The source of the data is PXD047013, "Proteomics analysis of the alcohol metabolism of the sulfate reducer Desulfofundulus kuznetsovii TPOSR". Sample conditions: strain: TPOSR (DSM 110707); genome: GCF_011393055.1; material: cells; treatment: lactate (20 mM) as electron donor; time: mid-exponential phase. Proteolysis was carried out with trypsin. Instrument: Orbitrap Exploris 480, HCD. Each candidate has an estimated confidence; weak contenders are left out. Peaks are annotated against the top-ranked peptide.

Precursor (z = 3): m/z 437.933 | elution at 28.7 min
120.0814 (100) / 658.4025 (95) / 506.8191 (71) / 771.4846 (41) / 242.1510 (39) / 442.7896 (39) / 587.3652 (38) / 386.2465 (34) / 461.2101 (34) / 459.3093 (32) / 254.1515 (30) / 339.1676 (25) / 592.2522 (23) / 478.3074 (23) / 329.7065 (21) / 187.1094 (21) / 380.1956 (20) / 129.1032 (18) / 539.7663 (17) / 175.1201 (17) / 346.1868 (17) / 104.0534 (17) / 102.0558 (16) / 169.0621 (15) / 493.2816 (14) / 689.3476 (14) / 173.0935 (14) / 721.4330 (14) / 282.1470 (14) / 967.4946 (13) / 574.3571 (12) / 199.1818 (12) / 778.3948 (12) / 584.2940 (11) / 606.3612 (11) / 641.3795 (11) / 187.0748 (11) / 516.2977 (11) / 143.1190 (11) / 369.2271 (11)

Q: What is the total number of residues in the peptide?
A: Residues: 13.

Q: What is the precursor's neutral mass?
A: First m/z − 1.00728, then × 3: 1310.777 Da.

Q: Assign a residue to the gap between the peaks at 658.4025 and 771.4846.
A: That is a gap of 113.0821, so it matches leucine or isoleucine (L/I) (residue mass 113.0841).

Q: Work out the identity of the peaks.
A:
y1: 175.1201
y4: 459.3093
y5: 587.3652
y6: 658.4025
y6++: 329.7065
y7: 771.4846
y7++: 386.2465
y8++: 442.7896
y9++: 478.3074
y10++: 506.8191
b2: 187.0748
y6-NH3: 641.3795
b2-H2O: 169.0621
b3-H2O: 282.1470
b4-H2O: 339.1676
a1: 102.0558
int(IGA): 242.1510

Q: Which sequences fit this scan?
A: EGIGALLAQGVKR, 99%
Likely interfering peptide: ELHIILMDNGR/3 at m/z 437.57, with y3 346.1868, b3 380.1956, y4 461.2101, b4 493.2816, y5 592.2522, b5 606.3612